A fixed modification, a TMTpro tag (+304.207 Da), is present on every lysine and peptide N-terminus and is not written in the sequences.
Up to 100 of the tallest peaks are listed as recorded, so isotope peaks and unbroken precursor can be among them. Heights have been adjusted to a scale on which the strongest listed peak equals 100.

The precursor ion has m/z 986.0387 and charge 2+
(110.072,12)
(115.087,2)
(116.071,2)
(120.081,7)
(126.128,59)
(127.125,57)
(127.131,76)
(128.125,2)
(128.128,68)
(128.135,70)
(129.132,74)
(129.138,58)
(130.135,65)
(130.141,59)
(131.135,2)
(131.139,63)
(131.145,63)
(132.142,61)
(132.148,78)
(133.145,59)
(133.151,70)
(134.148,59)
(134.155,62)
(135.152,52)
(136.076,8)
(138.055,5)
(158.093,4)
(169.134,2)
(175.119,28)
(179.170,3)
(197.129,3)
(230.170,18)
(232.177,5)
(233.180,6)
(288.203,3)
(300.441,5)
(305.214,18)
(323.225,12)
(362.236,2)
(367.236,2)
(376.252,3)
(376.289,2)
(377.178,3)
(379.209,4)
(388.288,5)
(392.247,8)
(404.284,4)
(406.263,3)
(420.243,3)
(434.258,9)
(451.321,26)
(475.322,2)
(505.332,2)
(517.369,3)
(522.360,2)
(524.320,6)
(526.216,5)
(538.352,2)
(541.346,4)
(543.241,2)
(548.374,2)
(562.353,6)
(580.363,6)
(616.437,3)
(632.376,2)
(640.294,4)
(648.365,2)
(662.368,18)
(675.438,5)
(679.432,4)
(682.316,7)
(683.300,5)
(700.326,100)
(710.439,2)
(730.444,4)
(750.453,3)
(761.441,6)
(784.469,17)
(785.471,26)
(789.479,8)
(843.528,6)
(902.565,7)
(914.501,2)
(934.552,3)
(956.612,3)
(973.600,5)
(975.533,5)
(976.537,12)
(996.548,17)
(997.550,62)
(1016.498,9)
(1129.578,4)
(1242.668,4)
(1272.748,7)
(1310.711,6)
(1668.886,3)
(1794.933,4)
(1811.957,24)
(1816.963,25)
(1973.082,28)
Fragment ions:
175.119  y1+
288.203  y2+
541.346  y5+
784.469  y8+
996.548  y10+
434.258  b1+
662.368  b3+
761.441  b4+
975.533  b6+
158.093  y1-NH3+
524.320  y5-NH3+
406.263  a1+
305.214  tag ion
126.128  reporter ion
127.125  reporter ion
127.131  reporter ion
128.125  reporter ion
128.128  reporter ion
128.135  reporter ion
129.132  reporter ion
129.138  reporter ion
130.135  reporter ion
130.141  reporter ion
131.135  reporter ion
131.139  reporter ion
131.145  reporter ion
132.142  reporter ion
132.148  reporter ion
133.145  reporter ion
133.151  reporter ion
134.148  reporter ion
134.155  reporter ion
135.152  reporter ion
Leading candidate: ELDVVDPDGSVPVGLR
Estimated confidence: high, 99%
Alternatives: nothing close
Mods: only the fixed ones
Chemical formula: C80[13C]7H144N20[15N]2O29
Calculated mass: 1970.0645 Da
Precursor mass error: -0.8 ppm
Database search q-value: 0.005
Source protein: Leiomodin-1 (LMOD1, P29536)
Species: Homo sapiens
Neutral mass: 1970.063 Da

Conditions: The specimen is from Homo sapiens. Protease for the digest: trypsin. Data were collected on Q Exactive HF-X. These are deconvoluted peaks, so an ion of higher charge, the precursor included, can appear at its 1+ m/z.